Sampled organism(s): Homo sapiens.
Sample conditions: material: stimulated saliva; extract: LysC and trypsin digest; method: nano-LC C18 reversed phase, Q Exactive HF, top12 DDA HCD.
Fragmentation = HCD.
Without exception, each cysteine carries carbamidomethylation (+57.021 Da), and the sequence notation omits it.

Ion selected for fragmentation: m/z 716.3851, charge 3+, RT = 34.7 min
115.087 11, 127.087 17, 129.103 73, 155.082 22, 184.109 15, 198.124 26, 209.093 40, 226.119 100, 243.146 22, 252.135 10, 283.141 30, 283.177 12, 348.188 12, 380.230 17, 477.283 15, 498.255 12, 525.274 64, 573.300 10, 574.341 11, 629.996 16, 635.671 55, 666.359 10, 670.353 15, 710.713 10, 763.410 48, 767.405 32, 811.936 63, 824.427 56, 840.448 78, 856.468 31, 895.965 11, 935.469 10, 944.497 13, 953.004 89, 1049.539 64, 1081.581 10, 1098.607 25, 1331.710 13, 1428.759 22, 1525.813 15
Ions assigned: int GP-CO = 127.09; y1-H2O+ = 129.10; int GP = 155.08; b2-NH3+ = 226.12; b2+ = 243.15; int GPP = 252.14; int PQG = 283.14; int PGK = 283.18; y4+ = 348.19; int PPGK = 380.23; int PPPGK = 477.28; b5+ = 525.27; y6+ = 573.30; y20+++ = 635.67; y14++ = 666.36; y7+ = 670.35; parent-NH3+++ = 710.71; y16++ = 763.41; y8+ = 767.41; y17++ = 811.94; y9+ = 824.43; y18++ = 840.45; y19-NH3++ = 895.97; y20-NH3++ = 944.50; y20++ = 953.00; y11+ = 1049.54; b11-NH3+ = 1081.58; b11+ = 1098.61; y14+ = 1331.71; y15+ = 1428.76; y16+ = 1525.81
Rank 1: NKPQGPPPPGKPQGPPPQGGSK
Certainty: 99%
Modifications: none | Calculated mass: 2146.1283 Da | Error: +2.4 ppm | Bonds covered: 12 of 21 | Organism: Homo sapiens | Measured neutral mass: 2146.133 Da | Order not fixed by the main ion series: N1-K2, P3-Q4, P9-K11, P12-Q13, P17-Q18, G19-K22